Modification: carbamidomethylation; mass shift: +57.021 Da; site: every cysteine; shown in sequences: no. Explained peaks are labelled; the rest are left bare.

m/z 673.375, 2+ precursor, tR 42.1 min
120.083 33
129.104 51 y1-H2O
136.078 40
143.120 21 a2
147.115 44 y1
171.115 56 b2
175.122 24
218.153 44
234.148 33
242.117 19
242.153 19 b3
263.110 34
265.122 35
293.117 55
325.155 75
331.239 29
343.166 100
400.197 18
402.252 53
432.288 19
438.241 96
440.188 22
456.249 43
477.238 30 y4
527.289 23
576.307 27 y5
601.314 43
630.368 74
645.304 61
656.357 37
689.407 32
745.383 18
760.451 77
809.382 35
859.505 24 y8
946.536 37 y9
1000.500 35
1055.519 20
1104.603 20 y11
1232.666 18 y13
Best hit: IGASASVAIVTNDK, probability 90%
Formula: C57H100N16O21 | Matched intensity: 22% | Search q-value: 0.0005 | Protein: Deoxyribose-phosphate aldolase (deoC, A0AAW8RDN6) | Species: Carnobacterium divergens | Precursor neutral mass: 1344.735 Da | Order taken from the database: S4-A5, V7-I9, T11-D13

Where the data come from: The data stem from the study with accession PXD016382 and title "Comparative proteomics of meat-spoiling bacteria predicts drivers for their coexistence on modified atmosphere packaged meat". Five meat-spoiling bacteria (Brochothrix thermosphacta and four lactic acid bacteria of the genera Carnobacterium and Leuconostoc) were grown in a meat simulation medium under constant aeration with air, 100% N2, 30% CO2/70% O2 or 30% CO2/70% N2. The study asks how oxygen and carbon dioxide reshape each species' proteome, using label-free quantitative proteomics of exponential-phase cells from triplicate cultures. Sample conditions: material: bacterial cells; medium: meat simulation medium; time: exponential growth phase. The protease used was trypsin. For these measurements the instrument was Q Exactive HF-X and fragmentation was done by HCD.